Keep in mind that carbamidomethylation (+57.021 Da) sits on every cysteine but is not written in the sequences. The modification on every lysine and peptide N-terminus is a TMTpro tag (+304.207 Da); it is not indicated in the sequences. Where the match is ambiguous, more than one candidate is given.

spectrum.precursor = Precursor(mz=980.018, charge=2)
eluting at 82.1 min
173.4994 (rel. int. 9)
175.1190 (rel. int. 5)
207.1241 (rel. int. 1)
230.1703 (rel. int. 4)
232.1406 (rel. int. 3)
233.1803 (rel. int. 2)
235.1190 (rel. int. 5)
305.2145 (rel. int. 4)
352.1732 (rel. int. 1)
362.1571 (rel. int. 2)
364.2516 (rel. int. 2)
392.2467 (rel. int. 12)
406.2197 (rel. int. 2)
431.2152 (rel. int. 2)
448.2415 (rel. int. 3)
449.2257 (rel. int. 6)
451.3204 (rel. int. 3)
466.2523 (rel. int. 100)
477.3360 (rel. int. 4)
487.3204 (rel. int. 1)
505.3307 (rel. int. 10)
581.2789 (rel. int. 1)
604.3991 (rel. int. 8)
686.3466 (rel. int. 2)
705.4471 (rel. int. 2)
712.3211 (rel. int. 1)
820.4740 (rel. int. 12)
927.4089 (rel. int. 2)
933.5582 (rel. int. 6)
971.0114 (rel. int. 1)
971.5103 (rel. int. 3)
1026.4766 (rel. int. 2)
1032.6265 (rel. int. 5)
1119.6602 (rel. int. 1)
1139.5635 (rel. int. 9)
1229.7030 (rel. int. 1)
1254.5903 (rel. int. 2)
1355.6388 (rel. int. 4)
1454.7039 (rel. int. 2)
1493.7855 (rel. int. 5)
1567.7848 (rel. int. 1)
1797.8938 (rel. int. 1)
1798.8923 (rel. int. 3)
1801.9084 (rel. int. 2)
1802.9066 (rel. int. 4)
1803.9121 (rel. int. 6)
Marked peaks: y(1) = 175.1190 | int. PH-CO = 207.1241 | y(2) = 232.1406 | int. PH = 235.1190 | intact tag = 305.2145 | y(3)-NH3 = 352.1732 | a(1) = 364.2516 | b(1) = 392.2467 | y(4)-H2O = 448.2415 | y(4)-NH3 = 449.2257 | y(4) = 466.2523 | a(2) = 477.3360 | b(2)-H2O = 487.3204 | b(2) = 505.3307 | y(5) = 581.2789 | b(3) = 604.3991 | b(4) = 705.4471 | y(6) = 712.3211 | b(5) = 820.4740 | y(8) = 927.4089 | b(6) = 933.5582 | precursor-H2O++ = 971.0114 | precursor-NH3++ = 971.5103 | y(9) = 1026.4766 | b(7) = 1032.6265 | b(8) = 1119.6602 | y(10) = 1139.5635 | b(9)-H2O = 1229.7030 | y(11) = 1254.5903 | y(12) = 1355.6388 | y(13) = 1454.7039 | b(11) = 1493.7855 | y(14) = 1567.7848
Assignment: SIVTDLVSQMDPHGR (99%)
Modifications: only the fixed ones; Formula: C77[13C]7H140N22[15N]2O27S; Intensity explained: 85%; Bonds covered: 13 of 14

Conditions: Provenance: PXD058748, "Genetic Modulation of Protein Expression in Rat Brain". The biological source of the sample is Rattus norvegicus. Digested with trypsin. Peptides were fragmented with HCD and the spectra were recorded on Orbitrap Fusion.